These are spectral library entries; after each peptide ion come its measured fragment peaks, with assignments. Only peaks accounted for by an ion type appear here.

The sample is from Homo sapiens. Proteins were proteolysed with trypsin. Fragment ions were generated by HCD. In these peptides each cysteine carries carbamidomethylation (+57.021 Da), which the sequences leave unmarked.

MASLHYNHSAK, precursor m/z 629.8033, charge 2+
[
(129.103, 1000) = y1-H2O
(110.072, 311) = Imm-H
(147.113, 164) = y1
(175.092, 93) = a2
(203.085, 85) = b2
(856.409, 78) = y7
(719.350, 69) = y6
(130.086, 66) = y1-NH3
(218.151, 62) = y2
(290.118, 59) = b3
(305.183, 58) = y3
(272.107, 57) = b3-H2O
(136.076, 34) = Imm-Y
(556.284, 33) = y5
(104.053, 29) = Imm-M
(428.708, 29) = y7²⁺
(442.238, 25) = y4
]
Confidence in the match: near certain

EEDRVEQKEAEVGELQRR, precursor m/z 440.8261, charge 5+
[
(379.718, 1000) = y6²⁺
(429.253, 451) = y7²⁺
(512.211, 383) = b4-H2O
(593.814, 263) = y10²⁺
(529.294, 246) = y9²⁺
(611.281, 182) = b5-H2O
(868.381, 144) = b7-H2O
(286.686, 122) = y4²⁺
(584.806, 120) = y10-H2O²⁺
(598.783, 119) = b10-H2O²⁺
(493.775, 109) = y8²⁺
(740.323, 92) = b6-H2O
(256.609, 81) = b4-H2O²⁺
(484.768, 72) = y8-H2O²⁺
(657.863, 70) = y11²⁺
(241.083, 69) = b2-H2O
(663.301, 66) = b11-H2O²⁺
(513.281, 65) = int. RVEQ
(563.262, 62) = b9-H2O²⁺
(175.120, 60) = y1
(351.207, 52) = y5²⁺
(555.338, 42) = y4-NH3
(500.248, 39) = int. EDRV
(112.088, 37) = Imm-R-NH3
(741.405, 36) = y6-NH3
(438.913, 34) = y11³⁺
(458.223, 32) = int. KEAE
(371.206, 29) = y6-NH3²⁺
]
Confidence in the match: near certain

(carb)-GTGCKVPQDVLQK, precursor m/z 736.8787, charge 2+
[
(827.459, 1000) = y7
(129.102, 520) = y1-H2O
(646.295, 467) = b6
(258.144, 342) = y2-NH3
(440.212, 315) = int. VPQD
(341.144, 288) = int. PQD
(926.527, 243) = y8
(986.433, 206) = b9
(388.254, 204) = y3
(257.160, 202) = y2-H2O
(147.112, 187) = y1
(275.170, 175) = y2
(629.268, 149) = b6-NH3
(628.285, 146) = b6-H2O
(553.296, 139) = int. PQDVL
(487.322, 127) = y4
(259.102, 113) = b3
(419.133, 106) = b4
(401.122, 104) = b4-H2O
(618.302, 101) = a6
(130.086, 101) = y1-NH3
(447.200, 97) = int. TGCK
(133.042, 95) = Imm-C(cam)
(602.349, 94) = y5
(681.351, 93) = int. PQDVLQ
(1054.621, 85) = y9
(241.092, 83) = b3-H2O
(484.713, 73) = b9-H2O²⁺
(810.438, 72) = y7-NH3
(346.154, 68) = int. GCK
]
Confidence in the match: near certain